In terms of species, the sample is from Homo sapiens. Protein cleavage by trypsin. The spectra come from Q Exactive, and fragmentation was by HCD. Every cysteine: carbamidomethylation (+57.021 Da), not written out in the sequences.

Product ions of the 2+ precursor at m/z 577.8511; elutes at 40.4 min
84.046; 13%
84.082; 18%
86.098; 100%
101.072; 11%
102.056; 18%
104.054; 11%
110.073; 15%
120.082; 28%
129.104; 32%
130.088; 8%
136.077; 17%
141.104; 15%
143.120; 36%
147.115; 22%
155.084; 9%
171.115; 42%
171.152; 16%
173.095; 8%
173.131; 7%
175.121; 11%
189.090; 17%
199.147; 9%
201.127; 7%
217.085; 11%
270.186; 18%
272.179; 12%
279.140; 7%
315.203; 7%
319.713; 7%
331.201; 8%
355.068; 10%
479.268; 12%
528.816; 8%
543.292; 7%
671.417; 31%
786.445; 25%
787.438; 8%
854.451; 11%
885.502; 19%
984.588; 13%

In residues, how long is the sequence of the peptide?
11 residues.

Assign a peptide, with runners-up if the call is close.
AVVVDPIQSVK, 99%

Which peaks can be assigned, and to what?
imm(L/I): 86.098
b2: 171.115
a2: 143.120
y1-H2O: 129.104
y6: 671.417
y7: 786.445
y1: 147.115
b3: 270.186
imm(K-NH3): 84.082
internal VV-CO: 171.152
imm(Q-NH3): 84.046
y9: 984.588
imm(Q): 101.072
internal VV: 199.147
y1-NH3: 130.088
y3-H2O: 315.203

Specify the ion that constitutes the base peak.
m/z 86.098 is identified as imm(L/I), representing the immonium ion of leucine or isoleucine.

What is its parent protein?
26S proteasome non-ATPase regulatory subunit 14 (PSMD14, O00487), residues 142 to 152.